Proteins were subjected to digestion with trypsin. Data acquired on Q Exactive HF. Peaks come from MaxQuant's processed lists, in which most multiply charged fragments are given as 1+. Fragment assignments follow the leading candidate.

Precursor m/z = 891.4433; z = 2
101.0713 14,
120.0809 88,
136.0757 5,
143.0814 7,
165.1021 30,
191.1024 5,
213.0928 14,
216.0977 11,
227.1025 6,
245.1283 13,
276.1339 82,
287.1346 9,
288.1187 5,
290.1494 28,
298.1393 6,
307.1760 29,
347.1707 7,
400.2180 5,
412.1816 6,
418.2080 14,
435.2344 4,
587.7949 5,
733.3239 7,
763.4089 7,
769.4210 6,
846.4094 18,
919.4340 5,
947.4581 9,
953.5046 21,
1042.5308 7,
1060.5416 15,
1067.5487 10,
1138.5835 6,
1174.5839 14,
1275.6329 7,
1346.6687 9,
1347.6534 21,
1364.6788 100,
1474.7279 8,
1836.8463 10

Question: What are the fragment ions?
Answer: Imm-F 120.0809; internal-FQ 276.1339; b3 290.1494; y9 953.5046; b4 418.2080; Imm-Q 101.0713; internal-NT 216.0977; y10 1067.5487; y3-H2O 287.1346; y14-H2O 1474.7279; b2 143.0814; internal-AFQ 347.1707; y11 1138.5835; internal-PEAN 412.1816; internal-PE 227.1025; y7 769.4210; internal-PEA 298.1393; y2 191.1024; y3-NH3 288.1187; y4-H2O 400.2180; internal-PSHL 435.2344

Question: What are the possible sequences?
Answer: AAFQPEANPSHLTLNTA
Match confidence: 0.99
Not ruled out: none

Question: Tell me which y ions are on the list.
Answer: y2, y7, y9, y10 and y11.

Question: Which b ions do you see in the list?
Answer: b2, b3 and b4.

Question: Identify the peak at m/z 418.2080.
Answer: What appears at m/z 418.2080 is b4, namely the first 4 residues (AAFQ), charge 1+.

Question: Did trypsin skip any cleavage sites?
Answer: No, none.